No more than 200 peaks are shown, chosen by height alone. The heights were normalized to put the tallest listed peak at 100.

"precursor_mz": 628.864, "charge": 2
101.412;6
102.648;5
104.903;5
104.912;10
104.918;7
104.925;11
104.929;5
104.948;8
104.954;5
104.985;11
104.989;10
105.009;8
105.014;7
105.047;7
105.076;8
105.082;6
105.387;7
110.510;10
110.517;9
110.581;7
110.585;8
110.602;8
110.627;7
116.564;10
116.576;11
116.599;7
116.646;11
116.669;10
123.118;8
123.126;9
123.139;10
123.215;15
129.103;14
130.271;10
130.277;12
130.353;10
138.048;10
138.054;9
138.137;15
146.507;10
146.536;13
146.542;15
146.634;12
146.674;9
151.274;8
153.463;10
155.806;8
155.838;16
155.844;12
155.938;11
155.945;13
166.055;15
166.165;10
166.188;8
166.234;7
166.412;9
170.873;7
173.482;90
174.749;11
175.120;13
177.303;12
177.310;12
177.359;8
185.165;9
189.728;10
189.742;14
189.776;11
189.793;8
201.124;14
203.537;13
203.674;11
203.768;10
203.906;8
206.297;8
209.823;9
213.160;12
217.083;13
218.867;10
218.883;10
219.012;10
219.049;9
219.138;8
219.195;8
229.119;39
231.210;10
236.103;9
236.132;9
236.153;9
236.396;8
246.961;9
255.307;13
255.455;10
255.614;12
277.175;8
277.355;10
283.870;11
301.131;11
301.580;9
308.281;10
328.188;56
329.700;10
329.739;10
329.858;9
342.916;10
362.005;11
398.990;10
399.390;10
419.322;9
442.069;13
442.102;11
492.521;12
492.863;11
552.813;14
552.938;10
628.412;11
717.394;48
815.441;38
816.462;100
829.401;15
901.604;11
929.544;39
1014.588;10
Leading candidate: LDVLVNNAGITK - good
Modifications: none | Calculated mass: 1255.7136 Da | Matched intensity: 20% | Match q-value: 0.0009 | Stretches of unproven order: L1-D2, N6-K12
Ion assignments: y1-H2O 129.103, a2 201.124, b2 229.119, b3 328.188, y7 717.394, y8 816.462, y9 929.544

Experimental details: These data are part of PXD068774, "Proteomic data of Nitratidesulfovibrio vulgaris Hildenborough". The sample originates from Nitratidesulfovibrio vulgaris str. Hildenborough. The study examines how the sulfonamide antibiotic sulfamethoxazole (SMX) affects the physiology and proteome of the sulfate-reducing bacterium Nitratidesulfovibrio vulgaris Hildenborough, which transforms SMX anaerobically. Triplicate cultures grown on hydrogen plus acetate with sulfate, with or without 100 µM SMX, and SMX cultures grown with lactate and sulfate were harvested in stationary phase for label-free shotgun proteomics. Sample details: strain: Hildenborough DSM 644; material: whole cell pellet; treatment: no sulfamethoxazole; dose: 0 µM; medium: hydrogen, acetate, sulfate; time: day 31, late stationary phase; extract: tryptic digest of crude extract. Digestion protease: trypsin. These are HCD spectra acquired on Orbitrap Fusion.